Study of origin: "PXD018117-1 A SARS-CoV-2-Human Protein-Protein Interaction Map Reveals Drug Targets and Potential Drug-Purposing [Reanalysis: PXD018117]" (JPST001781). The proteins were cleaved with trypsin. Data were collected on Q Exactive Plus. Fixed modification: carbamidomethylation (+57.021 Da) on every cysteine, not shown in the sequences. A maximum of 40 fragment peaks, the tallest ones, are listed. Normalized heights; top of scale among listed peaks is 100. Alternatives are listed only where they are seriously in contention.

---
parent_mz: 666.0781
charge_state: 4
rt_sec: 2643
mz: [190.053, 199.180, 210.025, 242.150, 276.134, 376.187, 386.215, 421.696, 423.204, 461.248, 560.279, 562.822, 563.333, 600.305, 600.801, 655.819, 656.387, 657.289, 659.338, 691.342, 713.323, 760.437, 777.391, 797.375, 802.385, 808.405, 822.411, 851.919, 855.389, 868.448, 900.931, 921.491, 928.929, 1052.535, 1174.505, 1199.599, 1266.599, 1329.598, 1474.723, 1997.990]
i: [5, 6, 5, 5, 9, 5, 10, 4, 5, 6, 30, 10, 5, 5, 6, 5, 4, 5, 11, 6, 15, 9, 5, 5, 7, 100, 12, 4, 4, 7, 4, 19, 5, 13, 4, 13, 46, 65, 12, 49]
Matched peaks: 242.150 (b2+), 376.187 (int VEF), 386.215 (y3+), 421.696 (b7-H2O++), 423.204 (int FQF), 461.248 (y8++), 600.305 (y10++), 600.801 (y10++ iso1), 655.819 (y11-NH3++), 802.385 (y13++), 808.405 (y7+), 851.919 (y14++), 921.491 (y8+), 1052.535 (y9+), 1199.599 (y10+), 1474.723 (y12+)
Proposed sequence: QLKDNTCVVEFQFMLPTSHPNR
Match confidence: 90%
PTMs: only the fixed ones | Formula: C116H181N33O35S2 | Calculated monoisotopic mass: 2660.2839 Da | Mass error: -0.2 ppm | Backbone bonds with an ion: 9 of 21 | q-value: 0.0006 | Order not shown by the fragments: Q1-L2, K3-V8, F11-Q12, P16-H19, P20-R22